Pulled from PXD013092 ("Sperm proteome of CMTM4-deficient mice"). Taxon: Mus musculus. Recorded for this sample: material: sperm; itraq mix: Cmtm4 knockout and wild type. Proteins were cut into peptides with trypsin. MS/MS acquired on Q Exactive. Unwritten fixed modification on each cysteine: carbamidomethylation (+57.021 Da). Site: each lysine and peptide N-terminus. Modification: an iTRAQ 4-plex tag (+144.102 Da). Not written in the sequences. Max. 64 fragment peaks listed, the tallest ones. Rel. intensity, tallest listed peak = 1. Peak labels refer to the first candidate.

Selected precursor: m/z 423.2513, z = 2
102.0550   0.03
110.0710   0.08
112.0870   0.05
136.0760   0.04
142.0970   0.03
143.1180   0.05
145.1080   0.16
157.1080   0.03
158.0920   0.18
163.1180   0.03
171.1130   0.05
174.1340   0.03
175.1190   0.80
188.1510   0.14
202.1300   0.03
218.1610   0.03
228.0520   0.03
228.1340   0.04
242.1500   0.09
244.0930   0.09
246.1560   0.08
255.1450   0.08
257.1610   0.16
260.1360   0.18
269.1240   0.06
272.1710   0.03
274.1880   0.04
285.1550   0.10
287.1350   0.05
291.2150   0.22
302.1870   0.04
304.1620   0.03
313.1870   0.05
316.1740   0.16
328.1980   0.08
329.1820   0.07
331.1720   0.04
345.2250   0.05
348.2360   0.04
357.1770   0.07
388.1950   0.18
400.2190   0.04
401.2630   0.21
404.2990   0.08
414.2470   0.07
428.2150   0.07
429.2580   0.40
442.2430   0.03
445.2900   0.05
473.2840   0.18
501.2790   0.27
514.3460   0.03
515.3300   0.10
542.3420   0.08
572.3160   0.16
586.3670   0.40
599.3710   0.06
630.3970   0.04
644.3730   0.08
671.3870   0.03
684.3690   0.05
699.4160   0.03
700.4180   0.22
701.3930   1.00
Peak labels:
* 175.1190 = y1 +R
* 274.1880 = y2 +V
* 345.2250 = y3 +A
* 515.3300 = y5 +GL
* 586.3670 = y6 +A
* 260.1360 = b1 +D
* 331.1720 = b2 +A
* 388.1950 = b3 +G
* 501.2790 = b4 +L
* 572.3160 = b5 +A
* 671.3870 = b6 +V
* 157.1080 = y1-18
* 158.0920 = y1-17
* 257.1610 = y2-17
* 328.1980 = y3-17
* 473.2840 = a4
* 414.2470 = precursor-18^2+
* 242.1500 = int. AGL
* 313.1870 = int. AGLA
* 112.0870 = immonium R-17
* 145.1080 = cleaved tag
Putative peptide: DAGLAVR
Confidence in the match: 99%
Modified residues: only the fixed ones | Chemical formula: C33[13C]3H64N11[15N]O11 | Precursor error: -0.9 ppm | Explained intensity: 44% | Bond coverage: 6 of 6 | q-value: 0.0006 | Protein match: Bifunctional purine biosynthesis protein ATIC (Atic, Q9CWJ9) | Order not shown by the fragments: none